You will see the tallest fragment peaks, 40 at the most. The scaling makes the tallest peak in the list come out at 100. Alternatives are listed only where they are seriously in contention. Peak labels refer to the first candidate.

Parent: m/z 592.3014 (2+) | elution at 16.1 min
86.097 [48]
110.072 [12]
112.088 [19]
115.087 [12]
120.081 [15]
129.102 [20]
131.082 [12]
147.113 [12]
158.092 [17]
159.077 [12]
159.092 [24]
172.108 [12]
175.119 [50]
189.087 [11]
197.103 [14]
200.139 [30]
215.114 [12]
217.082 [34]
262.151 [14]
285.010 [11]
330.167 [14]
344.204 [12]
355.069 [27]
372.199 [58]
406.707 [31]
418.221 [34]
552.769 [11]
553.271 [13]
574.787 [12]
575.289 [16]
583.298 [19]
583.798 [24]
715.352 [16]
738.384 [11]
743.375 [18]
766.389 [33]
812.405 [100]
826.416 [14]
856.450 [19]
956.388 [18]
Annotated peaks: y1 = 175.12, y3 = 418.22, y6 = 715.35, y7 = 812.41, y7++ = 406.71, b2 = 159.08, b4 = 372.20, b8 = 766.39, y1-NH3 = 158.09, y2-NH3 = 215.11, a2 = 131.08, a4 = 344.20, parent-H2O++ = 583.30, imm. R-NH3 = 112.09, imm. W = 159.09, parent-H2O++ M+1 = 583.80
Best candidate: GTGRPPAEWGR
Chance of being right: 0.99
Modified residues: none; Elemental formula: C51H78N18O15; Calculated monoisotopic mass: 1182.5894 Da; Precursor error: -1.0 ppm; Explained intensity: 53%; Cleavages seen: 5 of 10; Precursor neutral mass: 1182.588 Da; Order not fixed by the main ion series: G1-T2, G3-R4, P6-E8, W9-G10

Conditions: The runs appear to be proteomic (1 µg total) injections of what may be sand samples, possibly extracted with acetic acid. They fall into two groups (e1 and e2) with three runs each. Digest: trypsin. Which fragmentation method? HCD.